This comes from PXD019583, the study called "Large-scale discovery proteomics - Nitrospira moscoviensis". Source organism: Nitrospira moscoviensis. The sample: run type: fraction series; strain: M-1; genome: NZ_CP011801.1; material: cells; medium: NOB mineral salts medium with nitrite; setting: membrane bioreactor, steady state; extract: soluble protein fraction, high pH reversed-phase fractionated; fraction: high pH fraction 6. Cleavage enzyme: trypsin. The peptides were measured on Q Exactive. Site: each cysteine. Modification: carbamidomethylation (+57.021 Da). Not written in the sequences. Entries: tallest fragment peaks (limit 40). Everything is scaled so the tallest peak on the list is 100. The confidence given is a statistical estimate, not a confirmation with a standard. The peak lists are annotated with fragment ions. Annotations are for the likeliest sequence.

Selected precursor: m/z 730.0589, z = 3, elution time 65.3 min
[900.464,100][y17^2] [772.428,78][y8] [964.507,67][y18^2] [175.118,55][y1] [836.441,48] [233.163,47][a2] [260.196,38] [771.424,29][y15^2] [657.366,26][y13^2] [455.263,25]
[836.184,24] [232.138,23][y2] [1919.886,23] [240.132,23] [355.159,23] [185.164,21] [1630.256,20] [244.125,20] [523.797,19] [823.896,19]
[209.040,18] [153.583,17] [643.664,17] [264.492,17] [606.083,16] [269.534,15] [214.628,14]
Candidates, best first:
1) FLKEELDRGQSIGALAVEGR (confidence 0.90)
Monoisotopic mass: 2187.1648 Da
Share of listed intensity explained: 50%
Bond coverage: 7 of 19
Protein match: Putative Regulatory protein, MerR family (NITMOv2_0130, A0A0K2G6L3)
Position in protein: 52-71
Protein's organism: Nitrospira moscoviensis
Neutral mass: 2187.155 Da